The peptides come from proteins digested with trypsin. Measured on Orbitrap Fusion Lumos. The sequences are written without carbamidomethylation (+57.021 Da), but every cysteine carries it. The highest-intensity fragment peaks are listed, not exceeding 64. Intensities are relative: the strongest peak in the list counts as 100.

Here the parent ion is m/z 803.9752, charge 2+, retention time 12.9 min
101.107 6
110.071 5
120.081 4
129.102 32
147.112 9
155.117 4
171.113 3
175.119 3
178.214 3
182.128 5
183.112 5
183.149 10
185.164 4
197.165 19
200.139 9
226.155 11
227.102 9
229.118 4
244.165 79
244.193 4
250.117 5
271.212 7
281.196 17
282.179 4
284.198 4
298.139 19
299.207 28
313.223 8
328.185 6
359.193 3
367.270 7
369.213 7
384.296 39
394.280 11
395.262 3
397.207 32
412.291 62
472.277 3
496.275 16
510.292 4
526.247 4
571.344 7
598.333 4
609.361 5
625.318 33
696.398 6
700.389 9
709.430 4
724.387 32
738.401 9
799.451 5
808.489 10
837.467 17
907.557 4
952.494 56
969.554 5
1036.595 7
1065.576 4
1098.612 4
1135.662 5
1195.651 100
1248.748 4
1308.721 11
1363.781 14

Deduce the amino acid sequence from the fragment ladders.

The precursor at m/z 803.9752, charge 2+, has a neutral mass of 1605.936 Da.

From a start of water plus a proton (19.018), the y ions read from the C-terminal end:
y1 147.112: +128.094 = K
y2 244.165: +97.053 = P
y3 359.193: +115.028 = D
y4 472.277: +113.084 = L/I
y5 571.344: +99.067 = V
y6 700.389: +129.045 = E
y7 799.451: +99.062 = V
y9 969.554: +170.103 = perhaps A + V, or G + L/I (order unknown)
y10 1098.612: +129.058 = E
y11 1195.651: +97.039 = P
y12 1308.721: +113.070 = L/I
Taking the last y ion from MH+ leaves 298.22 = an unassigned stretch

b series, N-terminal residue first, counted from a proton (1.007):
b2 200.139: +199.132 = perhaps A + K (order unknown)
b3 299.207: +99.068 = V
b4 412.291: +113.084 = L/I
b ion 709.430: +297.139 = an unassigned stretch
b ion 808.489: +99.059 = V
b ion 907.557: +99.068 = V
b ion 1036.595: +129.038 = E
b ion 1135.662: +99.067 = V
b ion 1248.748: +113.086 = L/I
b ion 1363.781: +115.033 = D
Remainder from the last b ion to MH+ minus water: 225.15 = perhaps K + P (order unknown)

Joining the ladders at b 709.430 and y 969.554: 71.03 = A

The steps fix <199.132>VLPEAVVEVLDPK, where a mass stands for residues that they leave open. Mass does not tell L from I, so L stands for either.

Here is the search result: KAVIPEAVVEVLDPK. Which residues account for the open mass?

KA weighs 199.132, for the gap of 199.132.
Its calculated mass is 1605.934 Da, and the precursor gives 1605.936.

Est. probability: 99%
Peaks accounted for: [(101.107, "a1"), (129.102, "y1-H2O"), (147.112, "y1"), (171.113, "internal AV"), (182.128, "b2-H2O"), (183.112, "b2-NH3"), (200.139, "b2"), (226.155, "y2-H2O"), (227.102, "internal PE"), (229.118, "internal VE"), (244.165, "y2"), (271.212, "a3"), (281.196, "b3-H2O"), (282.179, "b3-NH3"), (284.198, "internal AVI"), (298.139, "internal PEA"), (299.207, "b3"), (328.185, "internal VVE"), (359.193, "y3"), (384.296, "a4"), (394.280, "b4-H2O"), (395.262, "b4-NH3"), (397.207, "internal PEAV"), (412.291, "b4"), (472.277, "y4"), (496.275, "internal PEAVV"), (510.292, "b10-NH3^2"), (571.344, "y5"), (598.333, "y11^2"), (625.318, "internal PEAVVE"), (700.389, "y6"), (709.430, "b7"), (799.451, "y7"), (808.489, "b8"), (907.557, "b9"), (969.554, "y9"), (1036.595, "b10"), (1098.612, "y10"), (1135.662, "b11"), (1195.651, "y11"), (1248.748, "b12"), (1308.721, "y12"), (1363.781, "b13")]